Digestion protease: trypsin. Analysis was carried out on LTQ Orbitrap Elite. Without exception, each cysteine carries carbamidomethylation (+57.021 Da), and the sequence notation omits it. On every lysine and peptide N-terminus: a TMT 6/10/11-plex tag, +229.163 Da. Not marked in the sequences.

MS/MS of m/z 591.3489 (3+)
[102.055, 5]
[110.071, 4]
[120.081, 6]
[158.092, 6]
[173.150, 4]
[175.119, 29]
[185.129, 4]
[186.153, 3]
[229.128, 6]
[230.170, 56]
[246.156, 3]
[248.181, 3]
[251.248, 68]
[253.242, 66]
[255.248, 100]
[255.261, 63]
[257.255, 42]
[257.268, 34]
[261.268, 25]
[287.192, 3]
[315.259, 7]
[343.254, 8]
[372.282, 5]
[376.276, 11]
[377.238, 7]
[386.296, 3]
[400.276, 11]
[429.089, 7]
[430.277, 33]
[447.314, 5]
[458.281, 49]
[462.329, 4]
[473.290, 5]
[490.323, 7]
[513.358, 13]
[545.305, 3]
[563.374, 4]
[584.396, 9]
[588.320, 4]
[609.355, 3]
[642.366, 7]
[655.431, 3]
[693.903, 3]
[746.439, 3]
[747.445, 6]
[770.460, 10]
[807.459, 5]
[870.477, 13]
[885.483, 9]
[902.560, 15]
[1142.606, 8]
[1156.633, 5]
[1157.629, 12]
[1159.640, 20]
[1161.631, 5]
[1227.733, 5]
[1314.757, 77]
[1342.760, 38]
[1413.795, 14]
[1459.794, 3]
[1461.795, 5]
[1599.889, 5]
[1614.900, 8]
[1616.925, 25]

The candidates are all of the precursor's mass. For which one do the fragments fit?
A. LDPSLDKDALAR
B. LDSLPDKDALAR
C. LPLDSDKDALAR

Answer: A, LDPSLDKDALAR. Series b and y, matched ions: 14 for A, 12 for B and 10 for C.

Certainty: 99%
Assigned peaks: {"y1-17": 158.092, "y1": 175.119, "y2-17": 229.128, "cleaved tag": 230.170, "y2": 246.156, "a1": 315.259, "b1": 343.254, "y4": 430.277, "b2": 458.281, "y5": 545.305, "DKD internal": 588.320, "y9^2+": 609.355, "b4": 642.366, "PSLDK internal": 770.460, "b6": 870.477, "PSLDKD internal": 885.483, "y6": 902.560, "b7": 1227.733, "y10": 1314.757, "b8": 1342.760, "b9": 1413.795}